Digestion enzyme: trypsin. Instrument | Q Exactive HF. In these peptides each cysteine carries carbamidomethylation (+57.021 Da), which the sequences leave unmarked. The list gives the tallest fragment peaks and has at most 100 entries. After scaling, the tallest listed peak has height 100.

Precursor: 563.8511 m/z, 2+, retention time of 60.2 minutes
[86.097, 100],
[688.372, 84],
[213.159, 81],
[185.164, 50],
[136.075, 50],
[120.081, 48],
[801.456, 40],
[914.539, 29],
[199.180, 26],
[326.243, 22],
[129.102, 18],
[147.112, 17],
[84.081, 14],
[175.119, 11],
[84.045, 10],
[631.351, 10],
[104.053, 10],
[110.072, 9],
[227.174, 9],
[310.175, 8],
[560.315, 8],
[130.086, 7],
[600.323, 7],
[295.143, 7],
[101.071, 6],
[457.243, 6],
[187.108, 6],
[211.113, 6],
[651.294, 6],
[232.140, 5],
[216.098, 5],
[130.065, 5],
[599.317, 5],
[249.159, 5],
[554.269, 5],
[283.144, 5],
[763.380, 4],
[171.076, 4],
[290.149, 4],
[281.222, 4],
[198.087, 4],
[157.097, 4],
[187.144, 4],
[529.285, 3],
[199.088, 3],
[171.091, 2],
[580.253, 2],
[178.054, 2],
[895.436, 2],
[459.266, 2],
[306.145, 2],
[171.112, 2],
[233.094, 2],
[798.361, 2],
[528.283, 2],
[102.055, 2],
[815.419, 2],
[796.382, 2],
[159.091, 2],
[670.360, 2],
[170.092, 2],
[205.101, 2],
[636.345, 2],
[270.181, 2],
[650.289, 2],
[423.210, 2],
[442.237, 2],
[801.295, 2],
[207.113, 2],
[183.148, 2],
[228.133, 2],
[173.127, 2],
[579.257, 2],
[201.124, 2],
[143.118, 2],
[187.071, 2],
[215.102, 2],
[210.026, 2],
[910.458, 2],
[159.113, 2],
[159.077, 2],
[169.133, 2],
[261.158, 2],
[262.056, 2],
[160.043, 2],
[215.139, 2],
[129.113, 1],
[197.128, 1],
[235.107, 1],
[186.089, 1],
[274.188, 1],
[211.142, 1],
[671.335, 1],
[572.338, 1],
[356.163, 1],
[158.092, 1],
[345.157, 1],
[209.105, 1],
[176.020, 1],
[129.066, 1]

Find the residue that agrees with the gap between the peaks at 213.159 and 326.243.
The peaks are 113.084 apart, matching leucine or isoleucine (L/I) with residue mass 113.084.

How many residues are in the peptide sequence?
11 residues long.

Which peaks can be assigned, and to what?
175.119 (y1 +R); 232.140 (y2 +G); 459.266 (y4 +NI); 560.315 (y5 +T); 631.351 (y6 +A); 688.372 (y7 +G); 801.456 (y8 +I); 914.539 (y9 +L); 213.159 (b2 +VL); 326.243 (b3 +L); 158.092 (y1-NH3); 442.237 (y4-NH3); 670.360 (y7-H2O); 185.164 (a2); 101.071 (internal-GA-CO); 129.066 (internal-GA); 143.118 (internal-IG-CO); 171.112 (internal-IG); 198.087 (internal-TN-H2O); 199.180 (internal-LL-CO); 216.098 (internal-TN); 227.174 (internal-LL); 228.133 (internal-NI); 86.097 (imm L/I); 129.113 (imm R)

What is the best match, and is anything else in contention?
VLLIGATNIGR [very high, 99%]